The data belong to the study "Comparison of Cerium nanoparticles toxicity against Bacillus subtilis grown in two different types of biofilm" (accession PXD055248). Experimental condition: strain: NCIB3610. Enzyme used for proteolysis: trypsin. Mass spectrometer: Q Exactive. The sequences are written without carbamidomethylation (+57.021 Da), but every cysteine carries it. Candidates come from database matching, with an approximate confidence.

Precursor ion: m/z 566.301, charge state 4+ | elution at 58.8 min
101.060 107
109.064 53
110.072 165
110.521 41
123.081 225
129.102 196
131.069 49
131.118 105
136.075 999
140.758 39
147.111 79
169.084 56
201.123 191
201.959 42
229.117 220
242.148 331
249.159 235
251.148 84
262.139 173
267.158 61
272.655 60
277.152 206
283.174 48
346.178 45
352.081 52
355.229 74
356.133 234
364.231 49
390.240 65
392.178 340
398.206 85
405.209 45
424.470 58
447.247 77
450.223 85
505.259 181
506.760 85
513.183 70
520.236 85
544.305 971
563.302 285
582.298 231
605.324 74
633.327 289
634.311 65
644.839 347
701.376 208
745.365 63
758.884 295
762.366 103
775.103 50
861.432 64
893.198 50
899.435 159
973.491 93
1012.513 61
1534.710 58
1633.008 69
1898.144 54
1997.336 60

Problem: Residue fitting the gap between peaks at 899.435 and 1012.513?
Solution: A difference of 113.078 is observed; it matches leucine or isoleucine (L/I), residue mass 113.084.

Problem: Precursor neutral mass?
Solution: 2261.175 Da, from (m/z − 1.00728) × 4.

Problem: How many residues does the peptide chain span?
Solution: 18 amino acid residues.

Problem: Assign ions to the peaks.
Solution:
147.111  y1
262.139  y2
390.240  y3
447.247  y4
544.305  y5
272.655  y5²⁺
762.366  y6
899.435  y7
450.223  y7²⁺
1012.513  y8
506.760  y8²⁺
563.302  y9²⁺
644.839  y10²⁺
701.376  y11²⁺
758.884  y12²⁺
242.148  b2
355.229  b3
633.327  b5
861.432  b7
129.102  y1-H2O
745.365  y6-NH3
605.324  a5
201.123  int LD-CO
229.117  int LD
249.159  int YL-CO
251.148  int IH
277.152  int YL
283.174  int PGK
356.133  int HW[+31.9898]
364.231  int LIH
392.178  int LDY
505.259  int LDYL
520.236  int QLDY
582.298  int LIHW[+31.9898]
110.072  immonium H
136.075  immonium Y

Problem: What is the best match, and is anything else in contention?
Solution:
1. LQLDYLDLYLIHW[+31.9898]PGKDK [probable]

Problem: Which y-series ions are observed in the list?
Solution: y1, y2, y3, y4, y5, y6, y7, y8, y9, y10, y11 and y12.